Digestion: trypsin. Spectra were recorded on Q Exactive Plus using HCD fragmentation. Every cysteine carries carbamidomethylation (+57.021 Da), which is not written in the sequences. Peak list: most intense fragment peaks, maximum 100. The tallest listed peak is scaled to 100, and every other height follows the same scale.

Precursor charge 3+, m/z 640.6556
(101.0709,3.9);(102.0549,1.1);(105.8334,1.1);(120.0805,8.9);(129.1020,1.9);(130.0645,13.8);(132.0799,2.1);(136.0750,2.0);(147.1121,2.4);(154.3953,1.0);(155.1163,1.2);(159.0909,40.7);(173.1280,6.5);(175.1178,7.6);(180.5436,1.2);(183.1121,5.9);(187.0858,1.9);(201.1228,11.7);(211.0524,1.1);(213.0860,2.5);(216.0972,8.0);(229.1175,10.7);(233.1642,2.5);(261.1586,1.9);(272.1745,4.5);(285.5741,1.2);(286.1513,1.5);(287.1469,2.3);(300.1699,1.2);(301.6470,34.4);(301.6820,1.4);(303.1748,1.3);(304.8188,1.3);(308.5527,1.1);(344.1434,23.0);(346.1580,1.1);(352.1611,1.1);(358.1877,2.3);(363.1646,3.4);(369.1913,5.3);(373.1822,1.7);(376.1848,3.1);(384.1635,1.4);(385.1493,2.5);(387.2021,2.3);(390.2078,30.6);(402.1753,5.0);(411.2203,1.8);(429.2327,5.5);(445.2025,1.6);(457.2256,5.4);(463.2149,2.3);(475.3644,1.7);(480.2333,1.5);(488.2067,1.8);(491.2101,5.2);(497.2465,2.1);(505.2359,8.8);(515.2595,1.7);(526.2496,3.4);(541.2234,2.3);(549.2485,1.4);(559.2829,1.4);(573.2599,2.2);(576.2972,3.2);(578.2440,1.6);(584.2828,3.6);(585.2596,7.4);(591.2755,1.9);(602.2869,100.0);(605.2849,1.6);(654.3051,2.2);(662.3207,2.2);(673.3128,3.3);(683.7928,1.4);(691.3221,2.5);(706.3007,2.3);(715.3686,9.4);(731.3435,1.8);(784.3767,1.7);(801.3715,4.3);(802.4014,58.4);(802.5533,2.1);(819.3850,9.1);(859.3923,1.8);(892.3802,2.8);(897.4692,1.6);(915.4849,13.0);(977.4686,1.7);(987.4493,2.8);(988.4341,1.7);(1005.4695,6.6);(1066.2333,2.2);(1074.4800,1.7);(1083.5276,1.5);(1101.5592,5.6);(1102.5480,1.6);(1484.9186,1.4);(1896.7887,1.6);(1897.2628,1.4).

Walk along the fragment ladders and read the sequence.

Precursor at m/z 640.6556 and 3+, hence neutral mass 1918.945 Da.

The y ions, taken from the C-terminus, build up from water plus a proton (19.018):
y1 175.1178: +156.1000 = R
y2 303.1748: +128.0570 = Q
y3 390.2078: +87.0330 = S
y4 505.2359: +115.0281 = D
y5 602.2869: +97.0510 = P
y6 715.3686: +113.0817 = L/I
y7 802.4014: +87.0328 = S
y8 915.4849: +113.0835 = L/I
y9 1101.5592: +186.0743 = W
MH+ exceeds the last y ion by 818.39, corresponding to an unresolved gap

b ladder from the N-terminus, baseline proton = 1.007:
b2 229.1175: +228.1102 = a gap (could be D + L/I, or E + V, or M + P, in either order)
b3 344.1434: +115.0259 = D
b4 457.2256: +113.0822 = L/I
b6 691.3221: +234.0965 = a gap (could be A + Y, or F + S, or H + P, in either order)
b7 819.3850: +128.0629 = Q
b8 1005.4695: +186.0845 = W

Partial sequence: [228.1102 Da]DL[234.0965 Da]QWLSLPDSQR. L stands for leucine or isoleucine, which have the same mass.

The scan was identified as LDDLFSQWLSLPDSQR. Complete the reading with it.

228.1102: LD, 228.111 by calculation
234.0965: FS, 234.100 by calculation
Peptide mass: 1918.942 Da (calculated).

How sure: 0.99
Explained peaks: 602.2869 is y5; 802.4014 is y7; 159.0909 is imm W; 301.6470 is y5(2+); 390.2078 is y3; 344.1434 is b3; 915.4849 is y8; 201.1228 is a2; 229.1175 is b2; 715.3686 is y6; 819.3850 is b7; 120.0805 is imm F; 505.2359 is y4; 216.0972 is int(SQ); 175.1178 is y1; 585.2596 is y5-17; 1005.4695 is b8; 1101.5592 is y9; 429.2327 is a4; 457.2256 is b4; 369.1913 is int(WLS-18); 491.2101 is int(DDLF); 402.1753 is int(SQW); 272.1745 is int(WL-28); 801.3715 is b7-18; 101.0709 is imm Q; 584.2828 is y5-18; 363.1646 is int(FSQ); 673.3128 is b6-18; 376.1848 is int(DLF); 987.4493 is b8-18; 213.0860 is int(PD); 691.3221 is b6; 233.1642 is int(LF-28); 387.2021 is int(WLS); 358.1877 is y6(2+); 463.2149 is int(DLFS); 261.1586 is int(LF); 488.2067 is y4-17; 373.1822 is y3-17; 988.4341 is b8-17; 515.2595 is int(SQWL); 977.4686 is a8; 897.4692 is y8-18; 286.1513 is y2-17; 384.1635 is int(SQW-18); 303.1748 is y2; 300.1699 is int(WL)